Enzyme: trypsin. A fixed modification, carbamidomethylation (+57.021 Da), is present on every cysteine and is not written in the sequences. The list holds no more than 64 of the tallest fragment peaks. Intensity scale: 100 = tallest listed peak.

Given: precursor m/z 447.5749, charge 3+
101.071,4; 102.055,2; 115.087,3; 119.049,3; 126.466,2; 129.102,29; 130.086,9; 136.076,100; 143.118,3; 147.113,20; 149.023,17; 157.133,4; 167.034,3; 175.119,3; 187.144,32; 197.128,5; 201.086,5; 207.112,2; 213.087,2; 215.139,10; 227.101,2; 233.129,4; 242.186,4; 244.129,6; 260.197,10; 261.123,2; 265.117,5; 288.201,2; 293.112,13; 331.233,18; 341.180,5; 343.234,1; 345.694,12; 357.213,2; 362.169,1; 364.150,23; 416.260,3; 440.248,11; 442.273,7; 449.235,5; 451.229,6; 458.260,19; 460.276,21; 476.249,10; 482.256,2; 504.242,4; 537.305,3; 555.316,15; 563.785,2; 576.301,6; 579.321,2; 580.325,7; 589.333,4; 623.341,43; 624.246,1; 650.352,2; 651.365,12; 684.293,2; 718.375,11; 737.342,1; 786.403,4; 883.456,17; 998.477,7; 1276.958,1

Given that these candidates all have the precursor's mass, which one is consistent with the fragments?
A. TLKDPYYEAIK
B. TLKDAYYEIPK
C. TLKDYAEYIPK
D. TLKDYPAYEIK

A, which is TLKDPYYEAIK.

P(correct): 99%
Matched peaks: 147.113 y1 | 260.197 y2 | 331.233 y3 | 460.276 y4 | 623.341 y5 | 786.403 y6 | 883.456 y7 | 998.477 y8 | 563.785 y9++ | 215.139 b2 | 343.234 b3 | 458.260 b4 | 555.316 b5 | 718.375 b6 | 129.102 y1-H2O | 130.086 y1-NH3 | 242.186 y2-H2O | 197.128 b2-H2O | 440.248 b4-H2O | 537.305 b5-H2O | 187.144 a2 | 201.086 int(EA) | 213.087 int(DP) | 233.129 int(PY-CO) | 244.129 int(KD) | 261.123 int(PY) | 265.117 int(YE-CO) | 293.112 int(YE) | 341.180 int(KDP) | 357.213 int(LKD) | 364.150 int(YEA) | 504.242 int(KDPY) | 102.055 E immonium | 136.076 Y immonium